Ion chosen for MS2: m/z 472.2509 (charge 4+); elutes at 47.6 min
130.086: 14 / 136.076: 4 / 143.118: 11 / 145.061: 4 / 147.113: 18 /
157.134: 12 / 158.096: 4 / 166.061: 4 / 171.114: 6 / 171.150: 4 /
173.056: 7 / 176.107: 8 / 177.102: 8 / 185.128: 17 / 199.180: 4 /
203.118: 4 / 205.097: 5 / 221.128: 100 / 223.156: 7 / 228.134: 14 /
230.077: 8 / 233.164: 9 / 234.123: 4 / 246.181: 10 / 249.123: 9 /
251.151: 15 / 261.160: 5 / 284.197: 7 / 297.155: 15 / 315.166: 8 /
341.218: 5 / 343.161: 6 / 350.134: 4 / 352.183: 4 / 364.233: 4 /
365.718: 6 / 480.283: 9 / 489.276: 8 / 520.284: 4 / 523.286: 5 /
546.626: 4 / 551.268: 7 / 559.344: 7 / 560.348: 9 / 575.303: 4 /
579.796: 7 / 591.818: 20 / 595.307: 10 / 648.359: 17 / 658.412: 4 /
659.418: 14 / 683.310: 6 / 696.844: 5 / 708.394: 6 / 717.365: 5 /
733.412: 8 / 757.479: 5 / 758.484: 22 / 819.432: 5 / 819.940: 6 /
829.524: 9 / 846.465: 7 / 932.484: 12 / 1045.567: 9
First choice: TFGDGIIHISHIDYAVK, firm, 99%
Molecular formula: C87H132N22O25
Precursor mass error: +0.6 ppm
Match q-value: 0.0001
From protein: Acetyl-CoA hydrolase (PSYICH_LOCUS1176, A0A9P0CIF1)
Protein positions: 200-216
Organism: Psylliodes chrysocephalus
Order taken from the database: T1-F2, G3-D4, G5-I6, S10-H11, Y14-A15
Fragment ions: 221.128: a2; 591.818: y10++; 147.113: y1; 648.359: y11++; 251.151: int IH; 130.086: y1-NH3; 932.484: y8; 143.118: int GI-CO; 246.181: y2; 595.307: y5; 480.283: y4; 1045.567: y9; 249.123: b2; 733.412: y13++; 177.102: int FG-CO; 489.276: y13+++; 230.077: int GDG; 173.056: int GD; 223.156: int IH-CO; 284.197: int GII; 708.394: y6; 171.114: int GI; 343.161: int GDGI; 819.940: y15++ isotope; 205.097: int FG; 523.286: y9++; 819.432: y15++; 364.233: int IIH; 546.626: y15+++; 350.134: int DYA; 136.076: Imm-Y; 145.061: int GD-CO

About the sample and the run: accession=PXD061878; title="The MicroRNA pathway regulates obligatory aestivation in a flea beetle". The sample originates from Psylliodes chrysocephalus. Protease for the digest: trypsin. Acquisition details: instrument Q Exactive, fragmentation HCD.